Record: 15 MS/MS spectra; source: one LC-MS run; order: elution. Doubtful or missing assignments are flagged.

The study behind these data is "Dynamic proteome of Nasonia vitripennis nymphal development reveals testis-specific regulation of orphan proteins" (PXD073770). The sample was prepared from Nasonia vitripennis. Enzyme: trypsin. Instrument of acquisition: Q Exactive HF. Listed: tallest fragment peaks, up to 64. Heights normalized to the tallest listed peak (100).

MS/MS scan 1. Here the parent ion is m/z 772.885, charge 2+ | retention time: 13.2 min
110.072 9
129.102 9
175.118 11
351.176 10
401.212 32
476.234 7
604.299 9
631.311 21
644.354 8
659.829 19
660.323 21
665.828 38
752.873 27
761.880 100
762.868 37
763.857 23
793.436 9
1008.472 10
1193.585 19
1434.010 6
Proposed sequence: NVHGKDYVPASGSGR isolated at M+1
Conf.: fairly high
Share of listed intensity explained: 30%
Matched peaks: y1 = 175.118 | y7 = 631.311 | y10 = 1008.472 | y12 = 1193.585 | y13²⁺ = 665.828 | b3 = 351.176 | b12-H2O²⁺ = 604.299 | Imm-H = 110.072

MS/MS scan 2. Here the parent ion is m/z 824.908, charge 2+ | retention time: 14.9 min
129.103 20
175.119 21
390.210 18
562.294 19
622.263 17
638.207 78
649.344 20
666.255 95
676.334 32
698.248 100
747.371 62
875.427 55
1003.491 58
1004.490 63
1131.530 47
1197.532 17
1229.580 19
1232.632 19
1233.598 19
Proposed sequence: ISTNTQQQANTANTR isolated at M+1
Conf.: high
Share of listed intensity explained: 48%
Matched peaks: y1 = 175.119 | y3 = 390.210 | y5 = 562.294 | y6 = 676.334 | y7 = 747.371 | y8 = 875.427 | y9 = 1003.491 | y10 = 1131.530 | y9+i = 1004.490

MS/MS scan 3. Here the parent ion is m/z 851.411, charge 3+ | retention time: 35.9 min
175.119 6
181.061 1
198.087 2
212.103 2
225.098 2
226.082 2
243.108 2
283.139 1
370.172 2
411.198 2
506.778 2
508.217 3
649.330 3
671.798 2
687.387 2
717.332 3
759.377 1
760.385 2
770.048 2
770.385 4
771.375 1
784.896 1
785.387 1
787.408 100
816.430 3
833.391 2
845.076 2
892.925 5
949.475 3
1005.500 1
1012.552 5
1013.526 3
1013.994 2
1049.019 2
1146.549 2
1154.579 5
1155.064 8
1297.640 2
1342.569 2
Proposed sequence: QNPN[Deamidated]AQISEGVDGNNPVENQAAKR isolated at M+1
Conf.: medium
Also possible: QNPNAQ[Deamidated]ISEGVDGNNPVENQAAKR isolated at M+1, very low; QNPNAQISEGVDGNNPVENQAAKR isolated at M+2, very low
The 1 Da shift has two readings: isotope or deamidation.
Matched peaks (best match): y1 = 175.119 | y6 = 687.387 | y7 = 816.430 | y9 = 1012.552 | y9²⁺ = 506.778 | y12 = 1297.640 | y12²⁺ = 649.330 | y15²⁺ = 784.896 | y17²⁺ = 892.925 | y18²⁺ = 949.475 | y20²⁺ = 1049.019 | y22²⁺ = 1155.064 | b2 = 243.108 | y22-NH3²⁺ = 1146.549 | b2-H2O = 225.098 | b2-NH3 = 226.082 | b5-H2O = 508.217 | prec-H2O³⁺ = 845.076

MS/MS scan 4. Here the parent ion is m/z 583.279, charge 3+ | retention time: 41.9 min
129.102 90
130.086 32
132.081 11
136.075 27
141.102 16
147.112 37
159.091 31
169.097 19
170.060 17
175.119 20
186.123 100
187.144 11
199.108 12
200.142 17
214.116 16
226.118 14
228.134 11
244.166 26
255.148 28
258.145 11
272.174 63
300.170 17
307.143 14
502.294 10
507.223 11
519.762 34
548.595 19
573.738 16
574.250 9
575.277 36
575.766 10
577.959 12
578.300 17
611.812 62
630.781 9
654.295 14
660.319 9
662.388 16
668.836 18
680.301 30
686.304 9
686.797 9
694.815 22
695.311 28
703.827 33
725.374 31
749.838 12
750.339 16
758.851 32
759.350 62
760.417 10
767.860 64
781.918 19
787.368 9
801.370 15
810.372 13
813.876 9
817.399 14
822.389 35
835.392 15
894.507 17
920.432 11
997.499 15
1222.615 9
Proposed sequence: NVQVNGAAVPQQDLEK and a calcium ion in place of two protons (+37.947 Da), position not fixed by the fragments
Conf.: low
Matched peaks: y1 = 147.112 | y12²⁺ = 654.295 | y13²⁺ = 703.827 | y14²⁺ = 767.860 | y15²⁺ = 817.399 | b2 = 214.116 | y1-H2O = 129.102 | y1-NH3 = 130.086 | y2-H2O = 258.145 | y13-H2O²⁺ = 694.815 | y13-NH3²⁺ = 695.311 | y14-H2O²⁺ = 758.851 | y14-NH3²⁺ = 759.350 | a2 = 186.123

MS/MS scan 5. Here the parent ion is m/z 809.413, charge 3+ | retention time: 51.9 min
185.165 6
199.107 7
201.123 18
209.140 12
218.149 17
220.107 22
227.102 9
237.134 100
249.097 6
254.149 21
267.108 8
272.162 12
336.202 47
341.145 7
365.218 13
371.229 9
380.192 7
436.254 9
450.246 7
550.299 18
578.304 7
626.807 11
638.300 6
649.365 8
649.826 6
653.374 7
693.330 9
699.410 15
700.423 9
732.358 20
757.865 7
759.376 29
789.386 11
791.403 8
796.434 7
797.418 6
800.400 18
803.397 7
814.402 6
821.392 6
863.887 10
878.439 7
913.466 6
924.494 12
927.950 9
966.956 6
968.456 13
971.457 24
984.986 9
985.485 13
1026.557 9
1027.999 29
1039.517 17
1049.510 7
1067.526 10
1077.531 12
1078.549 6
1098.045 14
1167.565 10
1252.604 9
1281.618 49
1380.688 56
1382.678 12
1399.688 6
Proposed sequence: GTLVISKPRDEDLGQYQC[Carbamidomethyl]FAK isolated at M+1
Conf.: fairly high
Share of listed intensity explained: 21%
Matched peaks: y2 = 218.149 | y3 = 365.218 | y14²⁺ = 863.887 | y15²⁺ = 927.950 | y16²⁺ = 971.457 | y17²⁺ = 1027.999 | y18²⁺ = 1077.531 | b3 = 272.162 | b4 = 371.229 | y2-NH3 = 201.123 | b3-H2O = 254.149 | b15-H2O²⁺ = 796.434 | b16-NH3²⁺ = 878.439 | prec-NH3³⁺ = 803.397

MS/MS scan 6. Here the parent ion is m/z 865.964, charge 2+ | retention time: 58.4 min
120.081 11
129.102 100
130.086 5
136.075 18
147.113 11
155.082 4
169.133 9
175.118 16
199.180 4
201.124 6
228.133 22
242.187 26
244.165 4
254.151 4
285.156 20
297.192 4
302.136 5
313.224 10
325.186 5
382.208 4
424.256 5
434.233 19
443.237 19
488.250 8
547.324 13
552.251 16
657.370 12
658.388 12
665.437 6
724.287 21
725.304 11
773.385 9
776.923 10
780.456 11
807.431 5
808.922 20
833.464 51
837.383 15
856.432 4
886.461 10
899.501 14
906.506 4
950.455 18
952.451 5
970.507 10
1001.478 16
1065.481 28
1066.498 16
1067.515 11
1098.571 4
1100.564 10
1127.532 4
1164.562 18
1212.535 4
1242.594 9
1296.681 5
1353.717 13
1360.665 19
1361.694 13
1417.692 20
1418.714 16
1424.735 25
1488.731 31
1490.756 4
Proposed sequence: IKAGPVVDILGDEM[Oxidation]TR isolated at M+1
Conf.: high
Share of listed intensity explained: 44%
Matched peaks: y1 = 175.118 | y4 = 552.251 | y6 = 724.287 | y7 = 837.383 | y8 = 950.455 | y9 = 1065.481 | y10 = 1164.562 | y12 = 1360.665 | y13 = 1417.692 | y14 = 1488.731 | y15²⁺ = 808.922 | b2 = 242.187 | b3 = 313.224 | b7 = 665.437 | b8 = 780.456 | y8-CH4SO = 886.461 | y12-CH4SO = 1296.681 | y14-CH4SO = 1424.735 | y15-CH4SO²⁺ = 776.923 | prec-CH4SO²⁺ = 833.464 | int. GPV = 254.151 | int. AGPV = 325.186

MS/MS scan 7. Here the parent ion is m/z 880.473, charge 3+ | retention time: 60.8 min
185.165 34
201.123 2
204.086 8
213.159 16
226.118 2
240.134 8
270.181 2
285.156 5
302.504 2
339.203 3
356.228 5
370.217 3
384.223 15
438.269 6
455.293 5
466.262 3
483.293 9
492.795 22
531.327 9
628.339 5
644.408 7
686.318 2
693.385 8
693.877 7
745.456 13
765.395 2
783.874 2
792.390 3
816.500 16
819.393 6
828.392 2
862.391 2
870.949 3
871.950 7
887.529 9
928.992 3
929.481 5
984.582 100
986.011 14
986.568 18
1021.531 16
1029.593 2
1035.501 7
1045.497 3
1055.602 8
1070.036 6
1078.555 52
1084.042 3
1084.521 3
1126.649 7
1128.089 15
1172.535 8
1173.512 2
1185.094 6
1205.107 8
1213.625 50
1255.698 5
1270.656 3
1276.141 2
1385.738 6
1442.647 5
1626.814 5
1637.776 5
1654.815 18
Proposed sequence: VLGNVNANNTRTEEAAPAATLATALR isolated at M+1
Conf.: high
Share of listed intensity explained: 77%
Matched peaks: y5 = 531.327 | y6 = 644.408 | y7 = 745.456 | y8 = 816.500 | y9 = 887.529 | y10 = 984.582 | y10²⁺ = 492.795 | y12 = 1126.649 | y13 = 1255.698 | y18²⁺ = 928.992 | y19²⁺ = 986.011 | y20²⁺ = 1021.531 | y21²⁺ = 1078.555 | y22²⁺ = 1128.089 | y24²⁺ = 1213.625 | b2 = 213.159 | b3 = 270.181 | b4 = 384.223 | b5 = 483.293 | b15²⁺ = 792.390 | b16 = 1654.815 | y21-NH3²⁺ = 1070.036 | y24-NH3²⁺ = 1205.107 | b5-NH3 = 466.262 | b8-NH3 = 765.395 | b15-NH3²⁺ = 783.874 | b16-NH3 = 1637.776 | b16-NH3²⁺ = 819.393 | a2 = 185.165 | a4 = 356.228 | a5 = 455.293 | a16 = 1626.814 | int. AAP = 240.134 | int. LGN = 285.156

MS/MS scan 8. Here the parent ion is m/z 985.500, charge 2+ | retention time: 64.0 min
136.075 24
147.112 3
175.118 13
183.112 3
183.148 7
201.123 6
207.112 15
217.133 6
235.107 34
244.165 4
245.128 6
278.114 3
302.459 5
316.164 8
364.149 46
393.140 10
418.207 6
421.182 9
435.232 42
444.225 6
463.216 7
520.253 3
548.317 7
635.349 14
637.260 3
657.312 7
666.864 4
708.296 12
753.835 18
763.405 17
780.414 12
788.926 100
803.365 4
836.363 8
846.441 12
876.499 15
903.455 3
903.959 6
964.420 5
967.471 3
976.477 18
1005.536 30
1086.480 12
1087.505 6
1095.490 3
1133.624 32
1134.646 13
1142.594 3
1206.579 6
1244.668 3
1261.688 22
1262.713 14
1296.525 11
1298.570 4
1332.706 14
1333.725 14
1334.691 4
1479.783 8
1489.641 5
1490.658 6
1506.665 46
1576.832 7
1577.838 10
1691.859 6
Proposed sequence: YNDPFAQKELQSLPYR isolated at M+1
Conf.: high
Share of listed intensity explained: 62%
Matched peaks: y1 = 175.118 | y3 = 435.232 | y4 = 548.317 | y5 = 635.349 | y6 = 763.405 | y7 = 876.499 | y8 = 1005.536 | y9 = 1133.624 | y10 = 1261.688 | y11 = 1332.706 | y11²⁺ = 666.864 | y12 = 1479.783 | y13 = 1576.832 | y13²⁺ = 788.926 | y14 = 1691.859 | y14²⁺ = 846.441 | y15²⁺ = 903.455 | b2 = 278.114 | b3 = 393.140 | b5 = 637.260 | b6 = 708.296 | b7 = 836.363 | b10 = 1206.579 | y3-NH3 = 418.207 | y10-NH3 = 1244.668 | y13-NH3²⁺ = 780.414 | prec-NH3²⁺ = 976.477 | int. SL-H2O = 183.112 | int. SL = 201.123 | int. PF-CO = 217.133 | int. PF = 245.128 | int. PFA = 316.164 | int. PFAQ = 444.225 | Imm-Y = 136.075 | y15²⁺+i = 903.959 | y13+i = 1577.838

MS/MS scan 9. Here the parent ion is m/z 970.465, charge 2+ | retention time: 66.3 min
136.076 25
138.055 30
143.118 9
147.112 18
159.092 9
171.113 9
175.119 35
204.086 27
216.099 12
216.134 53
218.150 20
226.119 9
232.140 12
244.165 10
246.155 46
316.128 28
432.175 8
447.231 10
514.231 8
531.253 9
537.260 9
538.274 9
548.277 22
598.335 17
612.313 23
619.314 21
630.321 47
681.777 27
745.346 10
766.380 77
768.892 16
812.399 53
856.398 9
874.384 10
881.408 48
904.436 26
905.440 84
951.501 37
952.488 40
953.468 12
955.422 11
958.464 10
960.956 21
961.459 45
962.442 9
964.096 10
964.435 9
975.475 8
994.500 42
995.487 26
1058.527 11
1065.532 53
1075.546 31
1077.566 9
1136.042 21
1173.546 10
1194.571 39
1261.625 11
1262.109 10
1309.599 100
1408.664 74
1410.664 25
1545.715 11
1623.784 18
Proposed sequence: WESKVDEALDFATSQGR isolated at M+1
Conf.: high
Share of listed intensity explained: 57%
Matched peaks: y1 = 175.119 | y2 = 232.140 | y4 = 447.231 | y5 = 548.277 | y6 = 619.314 | y7 = 766.380 | y8 = 881.408 | y9 = 994.500 | y10 = 1065.532 | y11 = 1194.571 | y12 = 1309.599 | y13 = 1408.664 | y14²⁺ = 768.892 | y15 = 1623.784 | y15²⁺ = 812.399 | b2 = 316.128 | b4 = 531.253 | b5 = 630.321 | b6 = 745.346 | b7 = 874.384 | b9 = 1058.527 | b10 = 1173.546 | b4-NH3 = 514.231 | b5-H2O = 612.313 | prec-H2O²⁺ = 960.956 | prec-NH3²⁺ = 961.459 | int. SQ = 216.099 | int. SK = 216.134 | Imm-W = 159.092

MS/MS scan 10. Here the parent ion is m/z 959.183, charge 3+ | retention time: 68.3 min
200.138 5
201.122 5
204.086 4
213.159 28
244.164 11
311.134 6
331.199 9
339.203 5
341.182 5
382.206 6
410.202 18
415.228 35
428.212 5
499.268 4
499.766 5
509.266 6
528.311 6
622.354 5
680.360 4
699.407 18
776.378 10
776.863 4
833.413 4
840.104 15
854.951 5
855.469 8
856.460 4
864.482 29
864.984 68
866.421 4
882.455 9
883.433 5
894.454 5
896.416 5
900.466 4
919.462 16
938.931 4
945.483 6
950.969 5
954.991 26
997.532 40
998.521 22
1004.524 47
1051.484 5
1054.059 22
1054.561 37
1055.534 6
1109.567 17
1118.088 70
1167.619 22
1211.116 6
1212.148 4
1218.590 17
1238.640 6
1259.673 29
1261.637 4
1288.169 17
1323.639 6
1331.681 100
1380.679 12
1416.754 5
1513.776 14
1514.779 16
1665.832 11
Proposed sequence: VISGPSVQVVAEELRGQQPPQSTGVSPK isolated at M+1
Conf.: high
Share of listed intensity explained: 58%
Matched peaks: y2 = 244.164 | y3 = 331.199 | y9 = 900.466 | y10 = 997.532 | y10²⁺ = 499.268 | y16²⁺ = 854.951 | y17²⁺ = 919.462 | y18²⁺ = 954.991 | y19²⁺ = 1004.524 | y20²⁺ = 1054.059 | y21²⁺ = 1118.088 | y22²⁺ = 1167.619 | y23²⁺ = 1211.116 | y24²⁺ = 1259.673 | y25²⁺ = 1288.169 | y26²⁺ = 1331.681 | b2 = 213.159 | y9-H2O = 882.455 | y21-NH3²⁺ = 1109.567 | b4-H2O = 339.203 | b7-H2O = 622.354 | int. IS = 201.122 | int. GPSV = 341.182 | int. PPQS = 410.202 | y10²⁺+i = 499.766 | y20²⁺+i = 1054.561

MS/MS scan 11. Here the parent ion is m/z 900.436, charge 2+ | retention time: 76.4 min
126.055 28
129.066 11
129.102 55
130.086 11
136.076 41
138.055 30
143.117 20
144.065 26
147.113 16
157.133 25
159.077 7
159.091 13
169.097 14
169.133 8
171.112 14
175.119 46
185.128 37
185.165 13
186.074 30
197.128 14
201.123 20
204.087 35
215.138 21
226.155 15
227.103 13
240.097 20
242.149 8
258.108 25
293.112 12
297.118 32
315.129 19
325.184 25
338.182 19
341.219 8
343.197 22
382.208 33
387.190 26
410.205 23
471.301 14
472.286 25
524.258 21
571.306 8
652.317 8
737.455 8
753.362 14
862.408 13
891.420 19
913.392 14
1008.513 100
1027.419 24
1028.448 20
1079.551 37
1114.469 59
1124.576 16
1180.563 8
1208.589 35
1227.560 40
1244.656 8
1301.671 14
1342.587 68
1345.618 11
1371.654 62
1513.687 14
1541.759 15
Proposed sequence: ALTGIDLSNC[Carbamidomethyl]TQWYR isolated at M+2
Conf.: high
Share of listed intensity explained: 31%
Matched peaks: y1 = 175.119 | y2 = 338.182 | y3 = 524.258 | y4 = 652.317 | y5 = 753.362 | y6 = 913.392 | y8 = 1114.469 | y9 = 1227.560 | y10 = 1342.587 | b2 = 185.128 | b4 = 343.197 | b6 = 571.306 | b4-H2O = 325.184 | a2 = 157.133 | Imm-Y = 136.076 | Imm-W = 159.091

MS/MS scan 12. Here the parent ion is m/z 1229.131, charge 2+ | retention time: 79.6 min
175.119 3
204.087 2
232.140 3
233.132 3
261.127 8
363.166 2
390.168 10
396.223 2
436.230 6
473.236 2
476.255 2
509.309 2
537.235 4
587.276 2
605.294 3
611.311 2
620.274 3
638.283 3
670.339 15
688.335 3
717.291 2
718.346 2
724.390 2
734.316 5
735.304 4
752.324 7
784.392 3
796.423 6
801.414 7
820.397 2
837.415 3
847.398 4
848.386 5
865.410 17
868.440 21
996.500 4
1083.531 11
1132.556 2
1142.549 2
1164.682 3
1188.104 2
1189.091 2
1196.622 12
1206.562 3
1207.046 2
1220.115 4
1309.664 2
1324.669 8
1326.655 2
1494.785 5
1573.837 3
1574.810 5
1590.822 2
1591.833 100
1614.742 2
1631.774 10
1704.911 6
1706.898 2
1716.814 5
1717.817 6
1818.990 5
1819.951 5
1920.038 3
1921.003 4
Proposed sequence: M[Oxidation]LEFTNIPGLQISQPTPHGFGR isolated at M+1
Conf.: high
Share of listed intensity explained: 79%
Matched peaks: y1 = 175.119 | y2 = 232.140 | y4 = 436.230 | y6 = 670.339 | y8 = 868.440 | y9 = 996.500 | y10 = 1083.531 | y11 = 1196.622 | y12 = 1324.669 | y14 = 1494.785 | y15 = 1591.833 | y15²⁺ = 796.423 | y16 = 1704.911 | b2 = 261.127 | b3 = 390.168 | b4 = 537.235 | b5 = 638.283 | b6 = 752.324 | b7 = 865.410 | b10 = 1132.556 | y15-H2O = 1573.837 | y15-NH3 = 1574.810 | b4-CH4SO = 473.236 | b5-H2O = 620.274 | b6-H2O = 734.316 | b6-NH3 = 735.304 | b7-CH4SO = 801.414 | b7-H2O = 847.398 | b7-NH3 = 848.386 | b17-CH4SO = 1819.951 | a2 = 233.132 | a7 = 837.415 | prec-NH3²⁺ = 1220.115 | int. FTN = 363.166 | int. PGLQ = 396.223 | int. PGLQI = 509.309

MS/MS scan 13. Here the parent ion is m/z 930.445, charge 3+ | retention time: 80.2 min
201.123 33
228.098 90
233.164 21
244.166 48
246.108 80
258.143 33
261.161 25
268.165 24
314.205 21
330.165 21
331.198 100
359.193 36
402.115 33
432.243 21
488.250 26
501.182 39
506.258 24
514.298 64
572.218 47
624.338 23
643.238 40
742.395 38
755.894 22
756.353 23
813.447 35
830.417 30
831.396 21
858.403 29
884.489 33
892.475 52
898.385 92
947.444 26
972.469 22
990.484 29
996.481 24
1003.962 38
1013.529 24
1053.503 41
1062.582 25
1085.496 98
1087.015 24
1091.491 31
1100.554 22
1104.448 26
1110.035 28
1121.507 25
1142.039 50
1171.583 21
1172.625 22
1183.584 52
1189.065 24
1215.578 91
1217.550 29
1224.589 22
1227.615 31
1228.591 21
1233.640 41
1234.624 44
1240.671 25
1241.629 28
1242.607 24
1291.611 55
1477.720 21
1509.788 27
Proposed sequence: TSGIFLYNSEEAGKGLMTM[Oxidation]FYTSPK isolated at M+1
Conf.: low
Also possible: TSGIFLYNSEEAGKGLM[Oxidation]TMFYTSPK isolated at M+1, very low
Positional isomers that this scan does not fully resolve.
Matched peaks (best match): y2 = 244.166 | y3 = 331.198 | y4 = 432.243 | y9 = 1121.507 | y11 = 1291.611 | y18²⁺ = 1003.962 | y19²⁺ = 1085.496 | y20²⁺ = 1142.039 | y21²⁺ = 1215.578 | b3 = 246.108 | b4 = 359.193 | b5 = 506.258 | y10-NH3 = 1217.550 | y11-CH4SO = 1227.615 | y19-CH4SO²⁺ = 1053.503 | y20-CH4SO²⁺ = 1110.035 | b3-H2O = 228.098 | b5-H2O = 488.250 | int. SGI = 258.143

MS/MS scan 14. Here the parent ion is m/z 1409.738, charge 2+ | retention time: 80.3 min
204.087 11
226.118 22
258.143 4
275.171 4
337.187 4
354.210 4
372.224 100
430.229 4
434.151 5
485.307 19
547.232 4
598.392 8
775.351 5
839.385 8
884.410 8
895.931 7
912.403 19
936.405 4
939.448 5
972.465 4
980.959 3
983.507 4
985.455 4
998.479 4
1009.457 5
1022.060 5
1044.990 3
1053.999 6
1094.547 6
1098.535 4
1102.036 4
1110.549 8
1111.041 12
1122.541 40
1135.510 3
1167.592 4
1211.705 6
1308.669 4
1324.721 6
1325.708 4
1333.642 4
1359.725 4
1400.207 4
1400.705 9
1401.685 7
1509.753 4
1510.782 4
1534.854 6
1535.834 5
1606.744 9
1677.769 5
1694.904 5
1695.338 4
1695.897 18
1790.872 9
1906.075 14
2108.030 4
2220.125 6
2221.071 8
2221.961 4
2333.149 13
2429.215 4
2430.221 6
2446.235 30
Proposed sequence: C[Carbamidomethyl]IC[Carbamidomethyl]LLDHPIPNTGDALSTQIIIPQK isolated at M+1
Conf.: high
Share of listed intensity explained: 71%
Matched peaks: y2 = 275.171 | y3 = 372.224 | y4 = 485.307 | y5 = 598.392 | y18 = 1906.075 | y19²⁺ = 1022.060 | b3 = 434.151 | b4 = 547.232 | b6 = 775.351 | b7 = 912.403 | b8 = 1009.457 | b9 = 1122.541 | b11 = 1333.642 | b14 = 1606.744 | b15 = 1677.769 | b15²⁺ = 839.385 | b16 = 1790.872 | b16²⁺ = 895.931 | b17²⁺ = 939.448 | b19²⁺ = 1053.999 | b20²⁺ = 1110.549 | b21 = 2333.149 | b22 = 2446.235 | y2-NH3 = 258.143 | b18-H2O²⁺ = 980.959 | b19-H2O²⁺ = 1044.990 | b20-NH3²⁺ = 1102.036 | b22-NH3 = 2429.215 | a7 = 884.410 | a9 = 1094.547 | prec-H2O²⁺ = 1400.207 | prec-NH3²⁺ = 1400.705 | int. PQ = 226.118 | int. LSTQ = 430.229 | b22-NH3+i = 2430.221

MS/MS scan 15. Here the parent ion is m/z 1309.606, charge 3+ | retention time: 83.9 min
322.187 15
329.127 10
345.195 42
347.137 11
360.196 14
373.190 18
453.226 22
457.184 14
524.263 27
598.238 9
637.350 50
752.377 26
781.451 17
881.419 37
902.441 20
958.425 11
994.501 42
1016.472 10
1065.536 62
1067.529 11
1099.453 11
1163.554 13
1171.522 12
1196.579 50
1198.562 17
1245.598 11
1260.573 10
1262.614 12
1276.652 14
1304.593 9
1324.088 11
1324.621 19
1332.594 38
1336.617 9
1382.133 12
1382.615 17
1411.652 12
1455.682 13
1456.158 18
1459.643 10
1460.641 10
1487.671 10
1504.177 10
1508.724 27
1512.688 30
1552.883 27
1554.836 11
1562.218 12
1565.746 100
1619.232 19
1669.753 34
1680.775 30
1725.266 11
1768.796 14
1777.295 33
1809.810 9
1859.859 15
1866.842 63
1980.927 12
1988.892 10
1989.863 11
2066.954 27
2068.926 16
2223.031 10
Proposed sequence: MGAISQTNVNFVGSHC[Carbamidomethyl]GVSIGEDGPSQMALEDLAMFR isolated at M+1
Conf.: high
Share of listed intensity explained: 78%
Matched peaks: y2 = 322.187 | y3 = 453.226 | y4 = 524.263 | y5 = 637.350 | y6 = 752.377 | y7 = 881.419 | y8 = 994.501 | y9 = 1065.536 | y10 = 1196.579 | y11 = 1324.621 | y12 = 1411.652 | y13 = 1508.724 | y14 = 1565.746 | y15 = 1680.775 | y16 = 1809.810 | y17 = 1866.842 | y19 = 2066.954 | y21 = 2223.031 | y23²⁺ = 1260.573 | y25²⁺ = 1332.594 | y26²⁺ = 1382.133 | y27²⁺ = 1455.682 | y28²⁺ = 1512.688 | y29²⁺ = 1562.218 | y30²⁺ = 1619.232 | y31²⁺ = 1669.753 | y33²⁺ = 1777.295 | b4 = 373.190 | b9 = 902.441 | b10 = 1016.472 | b11 = 1163.554 | b12 = 1262.614 | b18 = 1859.859 | y25-NH3²⁺ = 1324.088 | y28-NH3²⁺ = 1504.177 | y32-NH3²⁺ = 1725.266 | y33-NH3²⁺ = 1768.796 | b12-NH3 = 1245.598 | a4 = 345.195 | int. SQM-H2O = 329.127 | int. SQM = 347.137